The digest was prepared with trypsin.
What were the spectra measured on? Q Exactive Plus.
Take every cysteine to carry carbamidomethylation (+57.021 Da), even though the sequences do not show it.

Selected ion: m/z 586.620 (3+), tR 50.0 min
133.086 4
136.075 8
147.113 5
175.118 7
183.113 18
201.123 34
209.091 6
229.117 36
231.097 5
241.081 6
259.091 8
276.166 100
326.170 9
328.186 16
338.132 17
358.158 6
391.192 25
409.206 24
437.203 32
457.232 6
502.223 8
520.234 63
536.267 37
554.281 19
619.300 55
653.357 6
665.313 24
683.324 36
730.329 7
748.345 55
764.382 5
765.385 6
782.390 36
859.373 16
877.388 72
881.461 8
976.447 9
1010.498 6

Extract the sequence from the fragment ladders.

The neutral mass is 1756.838 Da for the 3+ precursor at m/z 586.620.

From a start of water plus a proton (19.018), the y ions read from the C-terminal end:
y1 175.118: +156.100 = R
y2 276.166: +101.048 = T
y3 391.192: +115.026 = D
y4 520.234: +129.042 = E
y5 619.300: +99.066 = V
y6 748.345: +129.045 = E
y7 877.388: +129.043 = E
y8 976.447: +99.059 = V
Last y ion to whole peptide (MH+): 781.40 = a gap of unknown composition

b ladder, starting at 1.007 for a proton, read from the N-terminus:
b 554.281: +553.274 = a gap of unknown composition
b 683.324: +129.043 = E
b 782.390: +99.066 = V
b 881.461: +99.071 = V
b 1010.498: +129.037 = E

These singly charged ions give only part of the sequence: <553.274>EVVEEVEDTR.

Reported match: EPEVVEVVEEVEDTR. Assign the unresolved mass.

Gap 553.274 -> EPEVV (553.275)
Whole peptide: calculated 1756.837 Da, measured 1756.838.

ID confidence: 99%
Assignments: y1 (175.118); int EV-CO (201.123); b2-H2O (209.091); int EV (229.117); int EE-CO (231.097); int EE-H2O (241.081); int EE (259.091); y2 (276.166); int PEV (326.170); int EVV (328.186); b3-H2O (338.132); int VEE (358.158); y3 (391.192); b4-H2O (437.203); y4-H2O (502.223); y4 (520.234); b5-H2O (536.267); b5 (554.281); y5 (619.300); b6-H2O (665.313); b6 (683.324); y6-H2O (730.329); y6 (748.345); b7-H2O (764.382); b7 (782.390); y7-H2O (859.373); y7 (877.388); b8 (881.461); y8 (976.447); b9 (1010.498)